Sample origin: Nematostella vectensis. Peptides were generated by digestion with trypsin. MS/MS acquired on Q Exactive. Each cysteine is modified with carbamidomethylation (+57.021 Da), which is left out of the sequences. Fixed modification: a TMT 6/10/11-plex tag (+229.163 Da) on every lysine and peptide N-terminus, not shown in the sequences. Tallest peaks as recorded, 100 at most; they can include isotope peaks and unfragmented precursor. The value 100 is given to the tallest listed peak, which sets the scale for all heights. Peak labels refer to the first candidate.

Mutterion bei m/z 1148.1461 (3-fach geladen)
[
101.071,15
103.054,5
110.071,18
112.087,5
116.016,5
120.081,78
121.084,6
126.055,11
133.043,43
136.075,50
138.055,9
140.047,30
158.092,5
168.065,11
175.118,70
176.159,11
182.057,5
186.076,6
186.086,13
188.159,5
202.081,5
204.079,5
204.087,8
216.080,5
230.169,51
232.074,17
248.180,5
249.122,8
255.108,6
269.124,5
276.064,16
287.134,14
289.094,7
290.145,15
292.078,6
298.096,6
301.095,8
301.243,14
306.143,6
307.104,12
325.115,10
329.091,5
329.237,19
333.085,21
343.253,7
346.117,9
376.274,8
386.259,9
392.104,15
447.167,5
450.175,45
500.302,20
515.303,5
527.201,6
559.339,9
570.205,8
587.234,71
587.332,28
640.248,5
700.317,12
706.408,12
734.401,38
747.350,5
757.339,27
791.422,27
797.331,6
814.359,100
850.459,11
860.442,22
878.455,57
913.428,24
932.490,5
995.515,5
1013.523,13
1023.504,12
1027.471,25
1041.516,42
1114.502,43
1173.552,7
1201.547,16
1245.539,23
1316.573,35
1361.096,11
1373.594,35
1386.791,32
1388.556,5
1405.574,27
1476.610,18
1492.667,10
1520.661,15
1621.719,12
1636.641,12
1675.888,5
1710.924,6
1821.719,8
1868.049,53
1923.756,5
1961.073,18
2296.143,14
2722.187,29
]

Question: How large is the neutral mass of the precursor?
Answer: Multiplying (m/z − 1.00728) by 3 gives a neutral mass of 3441.416 Da.

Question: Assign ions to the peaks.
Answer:
| m/z | ion |
|---|---|
| 175.12 | y1 |
| 290.15 | y2 |
| 450.18 | y3 |
| 587.23 | y4 |
| 700.32 | y5 |
| 757.34 | y6 |
| 814.36 | y7 |
| 913.43 | y8 |
| 1027.47 | y9 |
| 1114.50 | y10 |
| 1245.54 | y11 |
| 1405.57 | y12 |
| 1476.61 | y13 |
| 1636.64 | y14 |
| 1821.72 | y16 |
| 329.24 | b1 |
| 386.26 | b2 |
| 500.30 | b3 |
| 587.33 | b4 |
| 734.40 | b5 |
| 791.42 | b6 |
| 878.46 | b7 |
| 1041.52 | b8 |
| 1201.55 | b9 |
| 1316.57 | b10 |
| 1373.59 | b11 |
| 1520.66 | b12 |
| 1621.72 | b13 |
| 158.09 | y1-NH3 |
| 570.21 | y4-NH3 |
| 797.33 | y7-NH3 |
| 1388.56 | y12-NH3 |
| 860.44 | b7-H2O |
| 1023.50 | b8-H2O |
| 301.24 | a1 |
| 559.34 | a4 |
| 706.41 | a5 |
| 850.46 | a7 |
| 1013.52 | a8 |
| 1173.55 | a9 |
| 1492.67 | a12 |
| 186.09 | int. GQ |
| 202.08 | int. NS |
| 204.08 | int. CA-CO |
| 232.07 | int. CA |
| 249.12 | int. FT |
| 269.12 | int. TGQ-H2O |
| 276.06 | int. CD |
| 287.13 | int. TGQ |
| 289.09 | int. QC |
| 292.08 | int. CM |
| 298.10 | int. HC |
| 306.14 | int. GFT |
| 333.09 | int. CDG |
| 346.12 | int. GQC |
| 392.10 | int. CAC |
| 447.17 | int. TGQC |
| 101.07 | Imm-Q |
| 110.07 | Imm-H |
| 112.09 | Imm-R-NH3 |
| 120.08 | Imm-F |
| 133.04 | Imm-C(cam) |
| 136.08 | Imm-Y |
| 230.17 | cleaved tag |
| 121.08 | Imm-F isotope |

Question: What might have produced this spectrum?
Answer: VGNSFGSYCDGFTGQCACMSNVGGIHCDR, 99%

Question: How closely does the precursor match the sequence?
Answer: Calc. m/z 1148.1492, error -2.7 ppm.

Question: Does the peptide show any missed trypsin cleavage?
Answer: Count: 0.

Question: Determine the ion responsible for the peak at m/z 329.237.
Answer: Ion: b1. m/z: 329.237. Corresponds to the first residue (V), charge 1+.